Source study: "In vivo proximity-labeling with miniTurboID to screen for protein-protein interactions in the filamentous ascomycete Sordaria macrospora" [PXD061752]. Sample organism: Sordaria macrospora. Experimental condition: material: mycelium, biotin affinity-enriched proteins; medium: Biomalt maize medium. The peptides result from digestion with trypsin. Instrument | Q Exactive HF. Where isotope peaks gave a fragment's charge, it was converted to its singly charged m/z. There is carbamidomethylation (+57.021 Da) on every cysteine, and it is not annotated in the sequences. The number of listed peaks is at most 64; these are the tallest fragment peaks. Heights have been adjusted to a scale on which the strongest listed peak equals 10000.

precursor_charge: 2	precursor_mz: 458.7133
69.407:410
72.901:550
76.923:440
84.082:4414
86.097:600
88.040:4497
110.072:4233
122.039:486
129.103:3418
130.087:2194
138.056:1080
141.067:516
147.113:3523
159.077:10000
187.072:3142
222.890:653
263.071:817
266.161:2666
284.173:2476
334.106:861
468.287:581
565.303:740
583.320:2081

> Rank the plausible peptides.
DAM[Oxidation]DAIHK
Conf.: almost certain
Competing matches: -

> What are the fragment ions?
y1+ 147.113, y2+ 284.173, y4+ 468.287, y5+ 583.320, b2+ 187.072, b3+ 334.106, y1-H2O+ 129.103, y1-NH3+ 130.087, y2-H2O+ 266.161, y5-H2O+ 565.303, a1+ 88.040, a2+ 159.077, internal M[Oxidation]D 263.071, immonium K-NH3 84.082, immonium L/I 86.097, immonium H 110.072

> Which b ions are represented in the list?
b2 and b3.

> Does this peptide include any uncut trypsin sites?
The peptide contains none.

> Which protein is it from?
Uncharacterized protein (SMACR_00711, A0A8S8ZSX0), residues 113 to 120.